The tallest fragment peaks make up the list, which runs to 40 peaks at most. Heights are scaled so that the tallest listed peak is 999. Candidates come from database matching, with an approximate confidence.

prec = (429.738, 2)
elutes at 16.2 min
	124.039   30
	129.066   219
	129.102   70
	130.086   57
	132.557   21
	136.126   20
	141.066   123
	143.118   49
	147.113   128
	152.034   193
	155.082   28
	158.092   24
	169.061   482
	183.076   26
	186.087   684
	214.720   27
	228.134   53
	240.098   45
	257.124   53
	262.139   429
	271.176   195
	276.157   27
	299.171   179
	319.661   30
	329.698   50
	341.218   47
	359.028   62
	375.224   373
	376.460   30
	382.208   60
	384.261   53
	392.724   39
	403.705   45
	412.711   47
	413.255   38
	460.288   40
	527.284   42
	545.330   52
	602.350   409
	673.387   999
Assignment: GQAGGIIDK [almost certain, 99%]
Molecular formula: C36H63N11O13
Calculated mass: 857.4607 Da
Share of listed intensity explained: 77%
Cleavages seen: 6 of 8
Protein match: Large ribosomal subunit protein uL24 (rplX, A0A2K8UDJ7)
Organism: Candidatus Thiodictyon
Peak assignments:
ion	m/z
y_1	147.113
y_2	262.139
y_3	375.224
y_5	545.330
y_6	602.350
y_7	673.387
b_2	186.087
b_3	257.124
y_1-H2O	129.102
y_1-NH3	130.086
b_2-NH3	169.061
b_3-NH3	240.098
a_2	158.092
int AG	129.066
int GGI	228.134
int AGGI	299.171
int GGII	341.218

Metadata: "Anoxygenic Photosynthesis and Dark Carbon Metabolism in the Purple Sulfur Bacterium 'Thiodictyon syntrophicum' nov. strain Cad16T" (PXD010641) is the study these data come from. Source species: Candidatus Thiodictyon syntrophicum str. Cad16. Experimental condition: strain: Cad16T; genome: GCA_002813775.1; material: cells from in situ dialysis bag culture; medium: autotrophic Pfennig's medium II; setting: Lake Cadagno chemocline, in situ. The sample was digested using trypsin. Acquired on Q Exactive with HCD.